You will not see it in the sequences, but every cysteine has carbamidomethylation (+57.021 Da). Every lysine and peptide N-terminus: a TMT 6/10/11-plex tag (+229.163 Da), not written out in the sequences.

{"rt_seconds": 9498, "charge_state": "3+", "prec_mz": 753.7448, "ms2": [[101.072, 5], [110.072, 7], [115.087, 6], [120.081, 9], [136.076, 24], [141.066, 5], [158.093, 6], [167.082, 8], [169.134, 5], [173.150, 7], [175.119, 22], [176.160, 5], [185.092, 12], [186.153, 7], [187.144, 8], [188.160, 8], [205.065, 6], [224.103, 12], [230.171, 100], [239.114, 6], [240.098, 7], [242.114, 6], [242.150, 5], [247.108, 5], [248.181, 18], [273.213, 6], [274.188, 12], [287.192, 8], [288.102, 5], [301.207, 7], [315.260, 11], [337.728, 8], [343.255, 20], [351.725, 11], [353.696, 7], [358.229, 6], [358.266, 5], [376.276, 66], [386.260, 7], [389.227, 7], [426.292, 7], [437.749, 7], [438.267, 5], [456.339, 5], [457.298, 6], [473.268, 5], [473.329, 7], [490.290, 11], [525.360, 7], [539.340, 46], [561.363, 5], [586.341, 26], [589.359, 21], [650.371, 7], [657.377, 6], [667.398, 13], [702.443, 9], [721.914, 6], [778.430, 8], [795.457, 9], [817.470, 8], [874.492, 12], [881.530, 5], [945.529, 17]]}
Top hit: IM[Oxidation]VIDGAM[Oxidation]GTTIQQYK
Conf.: secure
PTMs: oxidation on M2 and oxidation on M8 | Chemical formula: C93[13C]8H169N21[15N]2O30S2 | Calculated monoisotopic mass: 2258.2056 Da | Error: +3.1 ppm | Bonds covered: 11 of 15 | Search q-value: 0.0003 | Order not fixed by the main ion series: M8-I12
Fragment ions:
230.17 → whole tag
376.28 → y1
539.34 → y2
136.08 → immonium Y
589.36 → b3
343.26 → b1
945.53 → b7
667.40 → y3
874.49 → b6
490.29 → b2
315.26 → a1
702.44 → b4
795.46 → y4
817.47 → b5
778.43 → y4-17
650.37 → y3-17
426.29 → b2-64
525.36 → b3-64
881.53 → b7-64
101.07 → immonium Q
561.36 → a3
358.27 → y1-18

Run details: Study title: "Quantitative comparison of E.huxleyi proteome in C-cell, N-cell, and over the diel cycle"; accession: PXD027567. Taxon: Emiliania huxleyi. The digest was prepared with trypsin. Instrument: Q Exactive HF, HCD.